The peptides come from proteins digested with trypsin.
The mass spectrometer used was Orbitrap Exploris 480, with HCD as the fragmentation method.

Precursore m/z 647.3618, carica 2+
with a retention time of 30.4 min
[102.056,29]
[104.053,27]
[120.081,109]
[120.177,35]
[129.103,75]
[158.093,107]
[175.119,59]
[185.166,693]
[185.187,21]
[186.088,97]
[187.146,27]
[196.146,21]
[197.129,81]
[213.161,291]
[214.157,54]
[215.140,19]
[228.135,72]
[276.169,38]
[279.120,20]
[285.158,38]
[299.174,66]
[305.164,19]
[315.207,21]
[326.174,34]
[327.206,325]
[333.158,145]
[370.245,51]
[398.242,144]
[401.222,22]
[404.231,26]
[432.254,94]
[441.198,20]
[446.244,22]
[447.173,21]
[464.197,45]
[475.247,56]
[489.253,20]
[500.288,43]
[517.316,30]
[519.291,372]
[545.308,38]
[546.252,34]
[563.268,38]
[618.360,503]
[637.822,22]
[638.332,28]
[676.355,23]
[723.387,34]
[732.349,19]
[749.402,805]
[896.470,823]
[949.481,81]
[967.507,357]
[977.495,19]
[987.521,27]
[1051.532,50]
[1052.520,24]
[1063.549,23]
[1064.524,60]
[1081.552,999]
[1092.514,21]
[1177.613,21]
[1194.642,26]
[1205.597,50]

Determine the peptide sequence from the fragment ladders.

Precursor neutral mass is 1292.709 Da (m/z 647.3618, charge state 2+).

y series, reading in from the C-terminus, initial value water plus a proton (19.018):
y1 175.119: +156.101 = R
y2 276.169: +101.050 = T
y? 432.254: +156.085 = maybe R, or G + V; order not shown
y? 519.291: +87.037 = S
y? 618.360: +99.069 = V
y? 749.402: +131.042 = M
y? 896.470: +147.068 = F
y? 967.507: +71.037 = A
y? 1081.552: +114.045 = N
y? 1194.642: +113.090 = L/I
Last y ion to MH+: 99.07 = V

b series, N-terminal residue first, counted from a proton (1.007):
b2 213.161: +212.154 = maybe L/I + V; order not shown
b3 327.206: +114.045 = N
b4 398.242: +71.036 = A
b5 545.308: +147.066 = F
b6 676.355: +131.047 = M

Partial sequence: VLNAFMVS<156.085>TR. Each L may be isoleucine.

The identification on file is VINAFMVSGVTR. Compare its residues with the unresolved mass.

156.085 Da is GV, whose residues add up to 156.090.
Calculated mass 1292.691 Da; observed 1292.709 Da.

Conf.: 90%
Fragment ions: [(104.053, "imm(M)"), (120.081, "imm(F)"), (158.093, "y1-NH3+"), (175.119, "y1+"), (185.166, "a2+"), (186.088, "int(NA)"), (213.161, "b2+"), (228.135, "int(IN)"), (276.169, "y2+"), (279.120, "int(FM)"), (299.174, "int(INA)"), (327.206, "b3+"), (333.158, "int(NAF)"), (370.245, "a4+"), (398.242, "b4+"), (432.254, "y4+"), (446.244, "int(INAF)"), (464.197, "int(NAFM)"), (517.316, "a5+"), (519.291, "y5+"), (545.308, "b5+"), (618.360, "y6+"), (676.355, "b6+"), (749.402, "y7+"), (896.470, "y8+"), (967.507, "y9+"), (1063.549, "y10-H2O+"), (1064.524, "y10-NH3+"), (1081.552, "y10+"), (1177.613, "y11-NH3+"), (1194.642, "y11+")]